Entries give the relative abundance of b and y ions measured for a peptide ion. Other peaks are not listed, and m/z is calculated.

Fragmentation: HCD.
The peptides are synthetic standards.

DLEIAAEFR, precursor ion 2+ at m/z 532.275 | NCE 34
175.119	100	y1
229.118	43	b2
322.187	13	y2
358.161	15	b3
451.230	10	y3
522.267	12	y4
593.304	33	y5
706.388	25	y6
835.431	20	y7

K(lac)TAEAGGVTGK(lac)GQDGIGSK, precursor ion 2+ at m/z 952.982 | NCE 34
147.113	13	y1
234.145	16	y2
291.166	58	y3
302.171	72	b2
373.208	73	b3
404.250	12	y4
461.272	81	y5
502.251	32	b4
573.288	8	b5
576.299	34	y6
687.331	14	b7
704.357	12	y7
761.379	86	y8
786.399	7	b8
887.447	4	b9
944.468	6	b10
961.495	19	y9
1018.516	73	y10
1119.564	100	y11
1218.632	16	y12
1275.654	26	y13
1332.675	89	y14
1403.713	52	y15
1532.755	19	y16
1603.792	23	y17

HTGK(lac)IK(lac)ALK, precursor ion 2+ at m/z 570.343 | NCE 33
147.113	60	y1
239.114	80	b2
260.197	31	y2
296.135	3	b3
331.234	31	y3
405.229	35	b6++
440.748	6	b7++
496.251	21	b4
531.350	42	y4
609.336	22	b5
644.434	23	y5
809.452	28	b6
844.550	4	y6
880.489	51	b7
901.572	93	y7
993.573	17	b8
1002.619	100	y8

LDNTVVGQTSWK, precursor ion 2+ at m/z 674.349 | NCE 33
147.113	10	y1
229.118	17	b2
333.192	16	y2
343.161	10	b3
420.224	17	y3
444.209	13	b4
503.272	2	y9++
521.272	17	y4
543.277	3	b5
649.330	4	y5
706.352	59	y6
805.420	100	y7
904.489	34	y8
1005.536	14	y9
1119.579	9	y10
1234.606	7	y11

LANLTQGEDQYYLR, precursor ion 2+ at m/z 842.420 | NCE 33
175.119	43	y1
185.128	3	b2
288.203	7	y2
299.171	4	b3
412.255	5	b4
698.383	68	b7
827.426	29	b8
1070.511	100	b10

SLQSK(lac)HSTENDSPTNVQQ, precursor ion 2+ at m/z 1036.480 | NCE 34
147.076	33	y1
201.123	21	b2
275.135	64	y2
329.182	18	b3
374.203	9	y3
416.214	14	b4
488.246	5	y4
616.330	11	b5
650.294	5	b11++
686.347	42	y6
742.337	10	b13++
753.389	57	b6
792.860	5	b14++
840.421	37	b7
899.416	12	b16++
941.469	24	b8
1070.511	40	b9
1184.554	33	b10
1299.581	79	b11
1386.613	100	b12
1584.714	9	b14
1698.757	22	b15
1797.825	13	b16

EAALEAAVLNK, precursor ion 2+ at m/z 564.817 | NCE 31
147.113	100	y1
201.087	28	b2
261.156	17	y2
272.124	29	b3
308.195	1	y6++
374.240	30	y3
385.208	7	b4
473.308	10	y4
514.251	2	b5
544.345	20	y5
615.382	38	y6
744.425	58	y7
755.393	2	b8
857.509	17	y8
928.546	15	y9

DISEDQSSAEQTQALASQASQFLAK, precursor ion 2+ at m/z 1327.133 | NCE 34
147.113	42	y1
218.150	31	y2
229.118	29	b2
316.150	19	b3
331.234	41	y3
478.302	48	y4
688.278	23	b6
693.393	49	y6
764.430	58	y7
775.310	19	b7
892.489	32	y8
979.521	90	y9
1050.558	100	y10
1163.642	55	y11
1234.679	60	y12
1362.738	23	y13
1463.785	53	y14

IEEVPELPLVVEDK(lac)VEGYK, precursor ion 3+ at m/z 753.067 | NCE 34
147.113	28	y1
243.134	82	b2
310.176	12	y2
367.198	49	y3
372.177	77	b3
455.729	3	y7++
471.245	34	b4
496.240	51	y4
568.298	7	b5
569.785	2	y9++
595.309	33	y5
697.340	29	b6
724.388	7	y12++
795.425	31	y6
810.424	68	b7
907.477	9	b8
910.452	57	y7
1020.561	18	b9
1039.494	82	y8
1119.630	4	b10
1138.563	100	y9
1237.631	46	y10
1350.715	12	y11
1447.768	38	y12
1560.852	3	y13

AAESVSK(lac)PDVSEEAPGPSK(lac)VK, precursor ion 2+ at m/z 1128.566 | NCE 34
143.081	10	b2
147.113	6	y1
272.124	6	b3
359.156	7	b4
458.225	5	b5
630.382	9	y5
687.404	4	y6
784.456	100	y7
855.493	25	y8
984.536	8	y9
1113.579	4	y10
1200.611	17	y11
1299.679	9	y12
1414.706	5	y13
1511.759	83	y14
1711.875	4	y15
1798.907	5	y16

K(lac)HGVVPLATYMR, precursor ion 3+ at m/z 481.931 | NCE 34
175.119	32	y1
297.174	3	b5++
306.159	11	y2
321.157	2	y5++
338.182	31	b2
345.700	12	b6++
395.204	18	b3
426.226	4	y7++
469.223	20	y3
494.272	39	b4
570.270	45	y4
593.341	100	b5
641.308	75	y5
690.393	3	b6
754.392	23	y6
803.477	9	b7
851.444	14	y7
874.515	2	b8

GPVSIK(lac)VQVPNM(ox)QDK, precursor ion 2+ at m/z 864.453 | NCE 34
147.113	6	y1
155.081	34	b2
254.150	15	b3
262.140	4	y2
341.182	13	b4
390.198	3	y3
454.266	9	b5
537.234	6	y4
651.277	3	y5
654.382	3	b6
748.329	100	y6
753.451	3	b7
881.509	4	b8
975.456	14	y8
980.578	3	b9
1074.525	21	y9
1274.641	21	y10
1387.725	4	y11
1474.757	6	y12

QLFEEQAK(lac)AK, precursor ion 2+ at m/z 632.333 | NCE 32
147.113	63	y1
218.150	54	y2
242.150	51	b2
389.218	19	b3
418.266	40	y3
489.303	45	y4
511.761	11	y8++
523.761	1	b8++
568.303	4	y9++
617.362	49	y5
647.304	62	b5
746.404	82	y6
775.362	5	b6
846.399	4	b7
875.447	57	y7
1022.515	100	y8
1135.599	8	y9